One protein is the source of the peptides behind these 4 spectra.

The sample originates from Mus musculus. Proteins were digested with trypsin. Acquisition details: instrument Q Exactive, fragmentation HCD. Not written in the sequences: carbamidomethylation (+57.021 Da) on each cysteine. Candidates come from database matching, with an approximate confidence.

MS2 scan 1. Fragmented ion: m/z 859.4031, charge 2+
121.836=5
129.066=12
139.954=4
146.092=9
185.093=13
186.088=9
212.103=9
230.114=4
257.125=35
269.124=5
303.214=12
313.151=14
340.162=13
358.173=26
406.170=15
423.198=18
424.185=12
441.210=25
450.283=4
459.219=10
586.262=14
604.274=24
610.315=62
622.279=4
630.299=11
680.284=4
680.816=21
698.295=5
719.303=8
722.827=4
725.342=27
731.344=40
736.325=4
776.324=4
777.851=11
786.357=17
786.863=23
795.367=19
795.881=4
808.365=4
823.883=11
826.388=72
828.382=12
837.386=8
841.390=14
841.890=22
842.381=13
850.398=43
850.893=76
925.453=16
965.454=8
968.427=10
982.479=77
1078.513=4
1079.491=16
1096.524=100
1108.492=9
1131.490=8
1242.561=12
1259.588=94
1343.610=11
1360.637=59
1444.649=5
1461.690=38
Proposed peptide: AGQTTYNGVTDCFRK (99%)
Peak identities:
303.214: y2
450.283: y3
610.315: y4
725.342: y5
826.388: y6
925.453: y7
982.479: y8
1096.524: y9
1259.588: y10
630.299: y10++
1360.637: y11
680.816: y11++
1461.690: y12
731.344: y12++
795.367: y13++
823.883: y14++
129.066: b2
257.125: b3
358.173: b4
459.219: b5
622.279: b6
736.325: b7
1108.492: b11
786.357: b14++
965.454: y8-NH3
1078.513: y9-H2O
1079.491: y9-NH3
1242.561: y10-NH3
1343.610: y11-NH3
1444.649: y12-NH3
722.827: y12-NH3++
786.863: y13-NH3++
340.162: b4-H2O
441.210: b5-H2O
604.274: b6-H2O
719.303: b7-NH3
776.324: b8-NH3
850.398: p-H2O++
850.893: p-NH3++
186.088: GQ internal
212.103: QT-H2O internal
230.114: QT internal

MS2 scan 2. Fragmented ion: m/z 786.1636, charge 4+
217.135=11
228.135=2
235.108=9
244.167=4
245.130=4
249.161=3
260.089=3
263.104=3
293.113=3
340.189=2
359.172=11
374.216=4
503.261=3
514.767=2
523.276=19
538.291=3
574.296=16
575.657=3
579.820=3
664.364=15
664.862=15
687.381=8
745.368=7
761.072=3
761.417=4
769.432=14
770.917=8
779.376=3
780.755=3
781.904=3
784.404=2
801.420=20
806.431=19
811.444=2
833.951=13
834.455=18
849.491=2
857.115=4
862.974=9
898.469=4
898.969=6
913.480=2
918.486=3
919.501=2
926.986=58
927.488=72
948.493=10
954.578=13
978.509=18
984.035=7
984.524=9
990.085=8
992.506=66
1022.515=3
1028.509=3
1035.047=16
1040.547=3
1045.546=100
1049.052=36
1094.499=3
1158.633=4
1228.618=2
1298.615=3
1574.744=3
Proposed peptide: GRMTLADIERIAPLEEGMLPFNLAEAQR (99%)
Peak identities:
374.216: y3
503.261: y4
574.296: y5
687.381: y6
801.420: y7
948.493: y8
1045.546: y9
523.276: y9++
1158.633: y10
579.820: y10++
745.368: b7
664.364: b12++
769.432: b14++
833.951: b15++
898.469: b16++
926.986: b17++
992.506: b18++
1049.052: b19++
784.404: y7-NH3
514.767: y9-NH3++
781.904: p-NH3++++
217.135: PF-CO internal
228.135: NL internal
245.130: PF internal
340.189: PLE internal
359.172: PFN internal
664.862: b12++ isotope
834.455: b15++ isotope
898.969: b16++ isotope
927.488: b17++ isotope

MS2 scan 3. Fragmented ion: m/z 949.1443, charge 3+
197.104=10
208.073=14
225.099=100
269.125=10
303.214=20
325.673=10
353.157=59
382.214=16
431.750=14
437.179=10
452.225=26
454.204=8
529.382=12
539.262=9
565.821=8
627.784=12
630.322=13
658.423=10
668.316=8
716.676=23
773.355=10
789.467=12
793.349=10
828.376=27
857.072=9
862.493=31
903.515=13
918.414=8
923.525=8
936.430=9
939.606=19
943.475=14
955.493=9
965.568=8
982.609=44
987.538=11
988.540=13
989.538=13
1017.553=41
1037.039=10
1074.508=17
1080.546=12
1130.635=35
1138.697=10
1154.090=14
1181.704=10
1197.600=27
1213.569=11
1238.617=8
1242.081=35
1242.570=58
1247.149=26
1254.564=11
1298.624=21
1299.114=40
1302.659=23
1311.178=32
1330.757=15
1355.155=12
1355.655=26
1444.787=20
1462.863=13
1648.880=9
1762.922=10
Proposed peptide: SHQVSFSYFNGFNSLLNNMELIRK (99%)
Peak identities:
303.214: y2
529.382: y4
658.423: y5
789.467: y6
903.515: y7
1017.553: y8
1130.635: y9
565.821: y9++
1330.757: y11
1444.787: y12
1648.880: y14
1762.922: y15
955.493: y16++
1037.039: y17++
1080.546: y18++
1154.090: y19++
1197.600: y20++
1247.149: y21++
1311.178: y22++
225.099: b2
353.157: b3
452.225: b4
539.262: b5
773.355: b7
936.430: b8
1254.564: b11
627.784: b11++
1238.617: y21-NH3++
1302.659: y22-NH3++
668.316: b6-H2O
918.414: b8-H2O
793.349: b14-NH3++
197.104: a2
943.475: p-NH3+++

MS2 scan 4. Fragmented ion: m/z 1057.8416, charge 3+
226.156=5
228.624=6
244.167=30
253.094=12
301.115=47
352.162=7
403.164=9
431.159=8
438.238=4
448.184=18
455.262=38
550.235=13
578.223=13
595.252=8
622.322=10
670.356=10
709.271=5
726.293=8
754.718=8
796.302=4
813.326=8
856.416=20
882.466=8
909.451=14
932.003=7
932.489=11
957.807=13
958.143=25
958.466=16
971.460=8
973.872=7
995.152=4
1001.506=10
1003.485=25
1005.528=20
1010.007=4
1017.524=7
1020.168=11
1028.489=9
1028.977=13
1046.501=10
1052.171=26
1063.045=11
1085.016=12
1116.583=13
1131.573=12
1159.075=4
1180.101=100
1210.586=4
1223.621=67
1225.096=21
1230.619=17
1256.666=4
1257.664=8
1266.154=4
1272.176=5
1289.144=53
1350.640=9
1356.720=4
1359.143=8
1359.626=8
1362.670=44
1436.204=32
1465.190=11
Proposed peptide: NGEFFMSPHDFVTRYLNIFGESQPNPK (99%)
Peak identities:
244.167: y2
455.262: y4
670.356: y6
856.416: y8
1003.485: y9
1116.583: y10
1230.619: y11
882.466: y15++
932.003: y16++
1005.528: y17++
1063.045: y18++
1131.573: y19++
1180.101: y20++
1223.621: y21++
1289.144: y22++
1362.670: y23++
1436.204: y24++
957.807: y24+++
301.115: b3
448.184: b4
595.252: b5
726.293: b6
813.326: b7
971.460: b16++
1028.489: b17++
1085.016: b18++
1359.143: b23++
226.156: y2-H2O
438.238: y4-NH3
431.159: b4-NH3
578.223: b5-NH3
709.271: b6-NH3
796.302: b7-NH3
1052.171: p-NH3+++
253.094: HD internal
958.143: y24+++ isotope

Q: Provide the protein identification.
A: Electrogenic aspartate/glutamate antiporter SLC25A13, mitochondrial (Slc25a13, Q9QXX4).

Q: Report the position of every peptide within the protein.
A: NGEFFMSPHDFVTRYLNIFGESQPNPK (30-56), SHQVSFSYFNGFNSLLNNMELIRK (212-235), GRMTLADIERIAPLEEGMLPFNLAEAQR (283-310), AGQTTYNGVTDCFRK (555-569).

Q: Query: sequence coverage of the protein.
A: Residue count: 94 covered of 676 total (14%).